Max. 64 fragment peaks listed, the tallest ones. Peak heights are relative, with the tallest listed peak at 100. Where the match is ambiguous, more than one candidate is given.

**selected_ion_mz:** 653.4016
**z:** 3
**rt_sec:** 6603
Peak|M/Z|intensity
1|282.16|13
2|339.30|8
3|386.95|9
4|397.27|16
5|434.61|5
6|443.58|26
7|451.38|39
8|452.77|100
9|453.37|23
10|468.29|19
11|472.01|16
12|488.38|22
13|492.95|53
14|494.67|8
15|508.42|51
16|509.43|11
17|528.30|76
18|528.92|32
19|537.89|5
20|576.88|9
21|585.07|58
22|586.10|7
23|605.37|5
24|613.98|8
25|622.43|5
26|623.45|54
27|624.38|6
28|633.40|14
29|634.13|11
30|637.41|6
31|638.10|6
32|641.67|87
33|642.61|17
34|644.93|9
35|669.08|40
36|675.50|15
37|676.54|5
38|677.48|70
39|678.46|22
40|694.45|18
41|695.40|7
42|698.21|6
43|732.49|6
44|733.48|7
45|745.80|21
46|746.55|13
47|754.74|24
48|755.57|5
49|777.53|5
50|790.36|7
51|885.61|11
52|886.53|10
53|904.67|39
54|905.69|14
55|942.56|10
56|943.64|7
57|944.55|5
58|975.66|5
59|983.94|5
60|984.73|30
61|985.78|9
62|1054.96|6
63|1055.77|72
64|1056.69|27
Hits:
* (+304.21)-DPPTNIIIIPEK(+304.21): 99%
Modified residues: a TMTpro tag on the N-terminus and a TMTpro tag on K12 | Monoisotopic mass: 1957.1745 Da | Precursor mass error: +4.3 ppm | Share of listed intensity explained: 40% | Bond coverage: 6 of 11 | Protein's organism: Homo sapiens | Order not shown by the fragments: D1-T4, N5-I6, P10-E11
What each peak is:
y3++	339.30
y1+	451.38
b6++	472.01
b7++	528.30
b8++	585.07
y8++	622.43
b9++	641.67
y3+	677.48
y3+ isotope	678.46
b11++	754.74
y4+	790.36
y5-H2O+	885.61
b6+	942.56
b6+ isotope	943.64
b7+	1055.77
b7+ isotope	1056.69

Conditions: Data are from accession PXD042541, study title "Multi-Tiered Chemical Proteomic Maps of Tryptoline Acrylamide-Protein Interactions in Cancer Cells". Sample organism: Homo sapiens. The study maps protein targets of stereochemically defined, alkyne-tagged tryptoline acrylamide electrophiles (stereoprobes) in human cancer cells. It combines protein-directed and cysteine-directed activity-based protein profiling of compound-treated cells. Each run appears to combine several compound treatments in one multiplexed sample. Human cancer cells treated with alkynylated stereoprobes; labelled proteins enriched and analysed by multiplexed chemoproteomic LC-MS/MS on Orbitrap Fusion/Eclipse. Conditions of this sample: strain: Ramos; material: cells. Proteins were subjected to digestion with trypsin. Fragmented using CID. Fragments were measured at unit resolution, so match them within 0.5 m/z.